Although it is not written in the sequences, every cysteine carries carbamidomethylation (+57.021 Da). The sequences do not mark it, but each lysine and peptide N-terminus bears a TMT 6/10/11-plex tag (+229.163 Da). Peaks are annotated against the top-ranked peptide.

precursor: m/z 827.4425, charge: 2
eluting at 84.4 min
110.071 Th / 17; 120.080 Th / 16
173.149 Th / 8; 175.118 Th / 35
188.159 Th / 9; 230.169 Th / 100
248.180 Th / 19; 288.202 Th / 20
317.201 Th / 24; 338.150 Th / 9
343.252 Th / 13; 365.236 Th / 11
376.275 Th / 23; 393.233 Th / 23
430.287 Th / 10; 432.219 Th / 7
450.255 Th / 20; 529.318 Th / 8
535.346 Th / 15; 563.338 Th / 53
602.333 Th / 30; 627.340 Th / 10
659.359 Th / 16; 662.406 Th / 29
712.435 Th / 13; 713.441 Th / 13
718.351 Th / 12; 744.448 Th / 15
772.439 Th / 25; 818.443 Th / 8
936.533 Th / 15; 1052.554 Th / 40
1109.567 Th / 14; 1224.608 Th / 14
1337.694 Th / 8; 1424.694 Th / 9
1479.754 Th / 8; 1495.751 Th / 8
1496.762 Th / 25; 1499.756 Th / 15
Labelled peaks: 175.118 is y1 +R; 432.219 is y3 +QE; 1052.554 is y8; 1224.608 is y10 +GD; 1337.694 is y11 +L; 317.201 is b1 +S; 430.287 is b2 +L; 602.333 is b4 +GD; 659.359 is b5 +G; 772.439 is b6 +I; 1109.567 is b8 +FW(kyn); 1479.754 is b11 +IQE; 718.351 is y5-NH3; 744.448 is a6; 818.443 is precursor-H2O²⁺; 120.080 is imm(F); 230.169 is whole tag
Candidates, best first:
1) SLGDGIFW(kyn)IQER | very likely
Monoisotopic mass: 1652.8725 Da | Intensity explained: 50% | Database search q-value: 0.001 | Neutral mass: 1652.870 Da | Residues the ladder does not order: G3-D4, F7-W8, Q10-E11

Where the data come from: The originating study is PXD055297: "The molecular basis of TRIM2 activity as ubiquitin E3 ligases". Species listed for the study: Homo sapiens and Mus musculus. Sample details: method: TMT isobaric labelling, high pH reversed-phase fractionation, nanoLC-MS/MS DDA; fraction: fraction 3. Proteins were subjected to digestion with trypsin. For these spectra the fragmentation method was HCD.